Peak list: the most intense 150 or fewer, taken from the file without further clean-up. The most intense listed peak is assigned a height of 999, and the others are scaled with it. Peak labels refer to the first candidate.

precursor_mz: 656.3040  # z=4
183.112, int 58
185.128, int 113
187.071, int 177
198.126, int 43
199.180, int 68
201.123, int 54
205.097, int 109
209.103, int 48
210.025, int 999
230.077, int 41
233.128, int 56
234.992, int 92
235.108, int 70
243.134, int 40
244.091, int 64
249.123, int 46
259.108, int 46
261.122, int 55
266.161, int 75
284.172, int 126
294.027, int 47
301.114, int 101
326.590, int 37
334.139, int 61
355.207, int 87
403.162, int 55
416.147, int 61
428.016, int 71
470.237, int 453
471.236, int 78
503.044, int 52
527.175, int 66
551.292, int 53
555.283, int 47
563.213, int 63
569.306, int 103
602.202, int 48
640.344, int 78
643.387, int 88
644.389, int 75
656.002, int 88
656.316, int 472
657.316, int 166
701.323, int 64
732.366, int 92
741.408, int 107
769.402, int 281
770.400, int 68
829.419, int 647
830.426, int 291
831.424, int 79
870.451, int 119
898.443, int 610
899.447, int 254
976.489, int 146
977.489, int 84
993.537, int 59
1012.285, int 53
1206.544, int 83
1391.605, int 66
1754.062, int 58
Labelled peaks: internal GE at 187.071; internal FG at 205.097; internal AH at 209.103; internal PY-28 at 233.128; internal LE at 243.134; internal GEG at 244.091; internal PY at 261.122; y2-18 at 266.161; y2 at 284.172; internal GEGG at 301.114; internal EFG at 334.139; b3 at 355.207; internal TDW at 403.162; b4 at 470.237; b4 13C at 471.236; y5-18 at 551.292; y5 at 569.306; y6 at 732.366; a6 at 741.408; b6 at 769.402; b6 13C at 770.400; y7 at 829.419; y7 13C at 830.426; y7 13C2 at 831.424; a7 at 870.451; b7 at 898.443; b7 13C at 899.447; y8 at 976.489; y8 13C at 977.489; y10 at 1206.544
Rank 1: RPTDWLEFGEGGADDFPYVDAHK
P(correct): 99%
Other candidates: nothing close
Modifications: none
Calculated mass: 2621.1823 Da
Precursor error: +1.8 ppm
Share of listed intensity explained: 58%
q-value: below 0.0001
Protein match: Uncharacterized protein (LtaPh_3315600, A0A640KQV2)
Neutral mass: 2621.187 Da

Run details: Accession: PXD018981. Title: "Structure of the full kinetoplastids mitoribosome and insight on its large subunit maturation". The study's record names Leishmania tarentolae and Trypanosoma cruzi cruzi. Proteins were subjected to digestion with trypsin. Data acquired on Q Exactive.